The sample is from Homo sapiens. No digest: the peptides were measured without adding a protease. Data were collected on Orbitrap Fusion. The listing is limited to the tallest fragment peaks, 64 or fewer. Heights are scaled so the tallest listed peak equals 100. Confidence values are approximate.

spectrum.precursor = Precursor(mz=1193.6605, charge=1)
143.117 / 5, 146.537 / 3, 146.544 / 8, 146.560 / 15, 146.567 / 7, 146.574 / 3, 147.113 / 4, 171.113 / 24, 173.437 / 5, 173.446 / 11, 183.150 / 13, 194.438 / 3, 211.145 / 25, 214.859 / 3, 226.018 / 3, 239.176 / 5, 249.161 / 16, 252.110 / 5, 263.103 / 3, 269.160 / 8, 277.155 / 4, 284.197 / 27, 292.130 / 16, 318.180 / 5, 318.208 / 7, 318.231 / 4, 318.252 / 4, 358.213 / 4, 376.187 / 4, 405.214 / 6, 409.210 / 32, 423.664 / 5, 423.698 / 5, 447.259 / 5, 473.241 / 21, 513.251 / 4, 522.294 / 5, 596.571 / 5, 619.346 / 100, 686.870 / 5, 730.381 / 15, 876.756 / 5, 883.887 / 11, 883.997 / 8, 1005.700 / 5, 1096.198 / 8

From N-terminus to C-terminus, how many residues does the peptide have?
The peptide is 10 residues long.

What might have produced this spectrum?
AVLYQPLFDK
Conf.: firm, 99%
Alternative assignments: none found

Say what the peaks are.
143.117 is a2, 147.113 is y1, 171.113 is b2, 183.150 is PL-CO internal, 211.145 is PL internal, 249.161 is LY-CO internal, 263.103 is FD internal, 277.155 is LY internal, 284.197 is b3, 292.130 is YQ internal, 358.213 is PLF internal, 376.187 is LFD internal, 405.214 is LYQ internal, 409.210 is y3, 447.259 is b4, 473.241 is PLFD internal, 522.294 is y4, 619.346 is y5, 730.381 is y6-NH3

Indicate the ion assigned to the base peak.
For m/z 619.346, the assignment is y5: the last 5 residues (PLFDK), charge 1+.

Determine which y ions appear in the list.
y1, y3, y4 and y5.